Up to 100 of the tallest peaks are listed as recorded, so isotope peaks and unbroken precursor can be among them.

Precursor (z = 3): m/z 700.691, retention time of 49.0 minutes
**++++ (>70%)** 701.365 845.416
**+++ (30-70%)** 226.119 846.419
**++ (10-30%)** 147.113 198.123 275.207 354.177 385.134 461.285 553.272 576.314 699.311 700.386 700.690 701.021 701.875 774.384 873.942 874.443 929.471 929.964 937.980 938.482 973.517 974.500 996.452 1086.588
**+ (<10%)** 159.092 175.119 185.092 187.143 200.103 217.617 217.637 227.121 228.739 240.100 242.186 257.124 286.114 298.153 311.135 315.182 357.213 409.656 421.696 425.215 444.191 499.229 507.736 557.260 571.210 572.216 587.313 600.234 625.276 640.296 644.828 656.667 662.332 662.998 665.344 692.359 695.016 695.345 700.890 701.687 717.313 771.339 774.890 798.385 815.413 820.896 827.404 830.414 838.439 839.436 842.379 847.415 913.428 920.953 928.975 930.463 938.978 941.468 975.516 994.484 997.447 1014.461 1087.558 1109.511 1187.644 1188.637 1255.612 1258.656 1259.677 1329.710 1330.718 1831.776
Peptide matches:
  PQQAQSMAATIKPGDDWKK, probability 99%
Mods: none | Formula: C91H146N26O29S | Matched intensity: 63% | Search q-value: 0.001 | Source protein: Probable ATP-dependent RNA helicase DDX6 (Ddx6, P54823) | Location: 56-74 | Protein's organism: Mus musculus | Peptide ends: one end was not made by the enzyme
Peak assignments:
147.113,y1
275.207,y2
461.285,y3
576.314,y4
845.416,y7
973.517,y8
1086.588,y9
1187.644,y10
1258.656,y11
1329.710,y12
774.384,y14(2+)
838.439,y15(2+)
873.942,y16(2+)
937.980,y17(2+)
226.119,b2
354.177,b3
425.215,b4
553.272,b5
640.296,b6
771.339,b7
842.379,b8
913.428,b9
1014.461,b10
827.404,y7-18
928.975,y17-18(2+)
929.471,y17-17(2+)
996.452,b10-18
198.123,a2
695.016,prec-17(3+)
700.690,prec(3+)
200.103,int. QA
242.186,int. IK
257.124,int. QQ
315.182,int. WK
357.213,int. AATI
385.134,int. PGDD
571.210,int. PGDDW
699.311,int. PGDDWK
159.092,imm. W
227.121,b2 M+1
572.216,int. PGDDW M+1
695.345,prec-17(3+) M+1
701.021,prec(3+) M+1
774.890,y14(2+) M+1
846.419,y7 M+1
874.443,y16(2+) M+1
938.482,y17(2+) M+1
938.978,y17(2+) M+2
997.447,b10-18 M+1
1330.718,y12 M+1

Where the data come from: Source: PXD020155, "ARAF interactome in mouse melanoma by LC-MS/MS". The biological source of the sample is Mus musculus. Experimental condition: strain: NRAS-mutated mouse melanoma cells; material: cultured melanoma cells; medium: HAM F-12 with 10% fetal bovine serum; extract: anti-ARAF immunoprecipitation, on-bead tryptic digest. Enzyme: trypsin. The mass spectrometer used was Q Exactive HF-X, with HCD as the fragmentation method.